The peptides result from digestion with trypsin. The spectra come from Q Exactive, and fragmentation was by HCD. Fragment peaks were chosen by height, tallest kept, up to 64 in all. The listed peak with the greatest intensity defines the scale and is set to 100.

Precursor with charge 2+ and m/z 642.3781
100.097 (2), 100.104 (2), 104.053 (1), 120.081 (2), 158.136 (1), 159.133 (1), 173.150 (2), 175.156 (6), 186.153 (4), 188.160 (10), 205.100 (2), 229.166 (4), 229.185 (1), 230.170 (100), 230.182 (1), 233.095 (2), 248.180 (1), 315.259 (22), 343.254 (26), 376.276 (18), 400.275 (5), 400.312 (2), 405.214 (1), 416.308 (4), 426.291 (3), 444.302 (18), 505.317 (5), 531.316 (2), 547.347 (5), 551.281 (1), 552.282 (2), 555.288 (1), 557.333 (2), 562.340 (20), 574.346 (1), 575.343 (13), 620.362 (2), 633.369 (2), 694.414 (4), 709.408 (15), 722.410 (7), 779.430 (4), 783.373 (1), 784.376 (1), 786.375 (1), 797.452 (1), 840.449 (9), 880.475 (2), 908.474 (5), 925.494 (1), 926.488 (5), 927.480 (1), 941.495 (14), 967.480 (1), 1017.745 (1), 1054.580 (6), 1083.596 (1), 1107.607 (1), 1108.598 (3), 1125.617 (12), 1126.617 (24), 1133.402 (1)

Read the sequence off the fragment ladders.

Precursor: m/z 642.3781; charge: 2+; neutral mass: 1282.742 Da.

With water plus a proton (19.018) as the starting point, the y ladder from the C-terminus reads:
y1 376.276: +357.258 = K(+229.16)
y2 505.317: +129.041 = E
y3 562.340: +57.023 = G
y4 709.408: +147.068 = F
y5 840.449: +131.041 = M
y6 941.495: +101.046 = T
The whole peptide (MH+) lies 342.25 above the last y ion, matching L/I with the terminal +229.16

Take a proton (1.007) as the start and read the b series from the N-terminus:
b1 343.254: +342.247 = L/I with the terminal +229.16
b2 444.302: +101.048 = T
b3 575.343: +131.041 = M
b4 722.410: +147.067 = F
b5 779.430: +57.020 = G
b6 908.474: +129.044 = E
Step from the last b ion to MH+ less water: 357.26 = K(+229.16)

Peptide matched to the spectrum: [+229.1629]-LTMFGEK[+229.1629], computed mass 1282.736 Da. These steps cannot tell L from I.

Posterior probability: 99%
Ion assignments: {"230.170": "cleaved tag", "343.254": "b1", "315.259": "a1", "562.340": "y3", "444.302": "b2", "376.276": "y1", "709.408": "y4", "941.495": "y6", "575.343": "b3", "840.449": "y5", "722.410": "b4", "908.474": "b6", "547.347": "a3", "505.317": "y2", "694.414": "a4", "779.430": "b5", "416.308": "a2", "426.291": "b2-H2O", "633.369": "precursor-H2O(2+)", "557.333": "b3-H2O", "205.100": "internal TM-CO", "233.095": "internal TM", "120.081": "immonium F", "880.475": "a6", "104.053": "immonium M"}